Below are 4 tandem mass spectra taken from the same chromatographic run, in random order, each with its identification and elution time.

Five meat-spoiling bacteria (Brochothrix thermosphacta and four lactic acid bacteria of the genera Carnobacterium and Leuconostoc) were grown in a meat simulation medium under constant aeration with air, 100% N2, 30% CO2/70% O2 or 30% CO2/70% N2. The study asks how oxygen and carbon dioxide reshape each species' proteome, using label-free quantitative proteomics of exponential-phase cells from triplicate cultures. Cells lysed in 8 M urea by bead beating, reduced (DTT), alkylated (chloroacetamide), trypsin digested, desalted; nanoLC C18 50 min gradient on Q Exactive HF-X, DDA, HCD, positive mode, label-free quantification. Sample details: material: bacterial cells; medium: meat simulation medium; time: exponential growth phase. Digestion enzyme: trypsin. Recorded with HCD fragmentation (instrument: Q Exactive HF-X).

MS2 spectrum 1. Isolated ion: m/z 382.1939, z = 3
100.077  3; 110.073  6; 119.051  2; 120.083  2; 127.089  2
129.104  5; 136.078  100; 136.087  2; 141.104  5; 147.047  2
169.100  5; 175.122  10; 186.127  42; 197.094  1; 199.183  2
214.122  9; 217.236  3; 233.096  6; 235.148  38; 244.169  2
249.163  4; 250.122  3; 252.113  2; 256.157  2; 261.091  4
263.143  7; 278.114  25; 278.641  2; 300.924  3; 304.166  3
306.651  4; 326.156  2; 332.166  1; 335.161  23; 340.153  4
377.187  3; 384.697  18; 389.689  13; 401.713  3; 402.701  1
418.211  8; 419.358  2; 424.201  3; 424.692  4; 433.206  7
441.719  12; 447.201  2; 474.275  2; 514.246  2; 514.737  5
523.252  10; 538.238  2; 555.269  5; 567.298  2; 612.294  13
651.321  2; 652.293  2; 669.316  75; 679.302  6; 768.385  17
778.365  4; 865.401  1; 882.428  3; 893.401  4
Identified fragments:
175.122: y_1
304.166: y_2
418.211: y_3
555.269: y_4
612.294: y_5
306.651: y_5 2+
669.316: y_6
335.161: y_6 2+
768.385: y_7
384.697: y_7 2+
882.428: y_8
441.719: y_8 2+
523.252: y_9 2+
263.143: b_2
377.187: b_3
652.293: y_6-NH3
326.156: y_6-H2O 2+
865.401: y_8-NH3
433.206: y_8-NH3 2+
514.246: y_9-H2O 2+
514.737: y_9-NH3 2+
235.148: a_2
186.127: int. NV-CO
214.122: int. NV
252.113: int. HN
110.073: imm(H)
136.078: imm(Y)
Possible sequences:
  VYNVGGHNER, near certain, 99%
Eluted at 26.9 min

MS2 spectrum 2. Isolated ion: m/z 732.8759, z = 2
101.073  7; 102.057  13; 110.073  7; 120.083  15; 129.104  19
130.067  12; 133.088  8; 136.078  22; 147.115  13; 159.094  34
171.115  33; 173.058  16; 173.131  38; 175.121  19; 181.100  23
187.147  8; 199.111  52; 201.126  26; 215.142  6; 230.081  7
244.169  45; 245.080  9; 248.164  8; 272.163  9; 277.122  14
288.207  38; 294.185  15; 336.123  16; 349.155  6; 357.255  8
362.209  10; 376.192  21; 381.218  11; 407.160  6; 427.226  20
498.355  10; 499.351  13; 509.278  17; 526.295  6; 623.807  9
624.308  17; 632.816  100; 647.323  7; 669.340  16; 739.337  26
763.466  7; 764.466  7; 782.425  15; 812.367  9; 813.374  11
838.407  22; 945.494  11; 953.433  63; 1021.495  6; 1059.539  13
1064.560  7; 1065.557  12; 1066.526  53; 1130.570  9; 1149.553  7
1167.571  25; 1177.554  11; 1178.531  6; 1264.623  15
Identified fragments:
147.115: y_1
248.164: y_2
362.209: y_3
509.278: y_4
624.308: y_5
739.337: y_6
838.407: y_7
953.433: y_8
1066.526: y_9
1167.571: y_10
1264.623: y_11
632.816: y_11 2+
201.126: b_2
129.104: y_1-H2O
1149.553: y_10-H2O
623.807: y_11-H2O 2+
381.218: b_4-H2O
173.131: a_2
171.115: int. PT-CO
181.100: int. PT-H2O
187.147: int. TI-CO
199.111: int. PT
215.142: int. TI
427.226: int. PTID
526.295: int. PTIDV
120.083: imm(F)
Possible sequences:
  LSPTIDVN[Deamidated]DFNTK, near certain, 99%
Eluted at 48.7 min

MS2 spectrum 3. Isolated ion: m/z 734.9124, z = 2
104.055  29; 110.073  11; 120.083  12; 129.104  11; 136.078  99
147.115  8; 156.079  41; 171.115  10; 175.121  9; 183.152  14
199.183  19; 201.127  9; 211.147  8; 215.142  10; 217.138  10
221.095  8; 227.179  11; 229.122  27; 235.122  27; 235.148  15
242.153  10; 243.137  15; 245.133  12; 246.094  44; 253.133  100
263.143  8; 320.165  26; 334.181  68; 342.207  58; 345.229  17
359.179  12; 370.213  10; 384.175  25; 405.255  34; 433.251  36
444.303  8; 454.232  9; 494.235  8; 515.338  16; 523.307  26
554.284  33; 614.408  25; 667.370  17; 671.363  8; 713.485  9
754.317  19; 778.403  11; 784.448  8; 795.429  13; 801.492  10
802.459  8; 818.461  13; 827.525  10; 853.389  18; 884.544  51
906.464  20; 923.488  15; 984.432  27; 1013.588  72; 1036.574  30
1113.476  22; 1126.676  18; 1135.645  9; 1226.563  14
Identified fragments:
156.079: y_1
253.133: y_2
384.175: y_3
554.284: y_5
667.370: y_6
795.429: y_7
923.488: y_8
1036.574: y_9
1135.645: y_10
171.115: b_2
334.181: b_3
433.251: b_4
802.459: b_7
235.122: y_2-H2O
778.403: y_7-NH3
906.464: y_8-NH3
784.448: b_7-H2O
405.255: a_4
221.095: int. GY
235.148: int. YV-CO
242.153: int. IQ
263.143: int. YV
320.165: int. GYV
370.213: int. IQQ
104.055: imm(M)
110.073: imm(H)
136.078: imm(Y)
Possible sequences:
  IGYVIQQIGLMPH, near certain, 99%
Eluted at 57.4 min

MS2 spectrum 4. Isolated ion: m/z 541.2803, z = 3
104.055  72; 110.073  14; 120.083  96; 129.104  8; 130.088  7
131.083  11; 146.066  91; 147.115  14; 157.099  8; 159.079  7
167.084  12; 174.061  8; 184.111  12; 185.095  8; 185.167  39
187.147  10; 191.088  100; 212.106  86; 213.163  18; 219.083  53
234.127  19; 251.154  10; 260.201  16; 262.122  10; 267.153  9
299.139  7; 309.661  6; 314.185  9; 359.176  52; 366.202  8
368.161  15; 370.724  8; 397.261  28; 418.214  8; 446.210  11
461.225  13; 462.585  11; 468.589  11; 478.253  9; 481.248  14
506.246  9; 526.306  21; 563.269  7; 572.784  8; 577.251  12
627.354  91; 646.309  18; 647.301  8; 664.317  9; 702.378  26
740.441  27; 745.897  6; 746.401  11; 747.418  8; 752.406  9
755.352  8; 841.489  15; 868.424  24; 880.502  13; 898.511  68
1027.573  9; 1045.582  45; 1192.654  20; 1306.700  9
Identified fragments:
147.115: y_1
260.201: y_2
397.261: y_3
526.306: y_4
627.354: y_5
740.441: y_6
370.724: y_6 2+
841.489: y_7
898.511: y_8
1045.582: y_9
1192.654: y_10
1306.700: y_11
702.378: y_12 2+
468.589: y_12 3+
745.897: y_13 2+
219.083: b_2
577.251: b_5
129.104: y_1-H2O
130.088: y_1-NH3
880.502: y_8-H2O
1027.573: y_9-H2O
191.088: a_2
131.083: int. GT-CO
157.099: int. SP-CO
159.079: int. GT
167.084: int. SP-H2O
184.111: int. PN-CO
185.095: int. SP
212.106: int. PN
234.127: int. NF-CO
251.154: int. HL
262.122: int. NF
299.139: int. SPN
359.176: int. PNF
368.161: int. TEH
446.210: int. SPNF
481.248: int. ITEH
506.246: int. PNFF
563.269: int. PNFFG
664.317: int. PNFFGT
104.055: imm(M)
110.073: imm(H)
120.083: imm(F)
746.401: y_13 2+ isotope
Possible sequences:
  MSPNFFGTITEHLK, near certain, 99%
Eluted at 55.9 min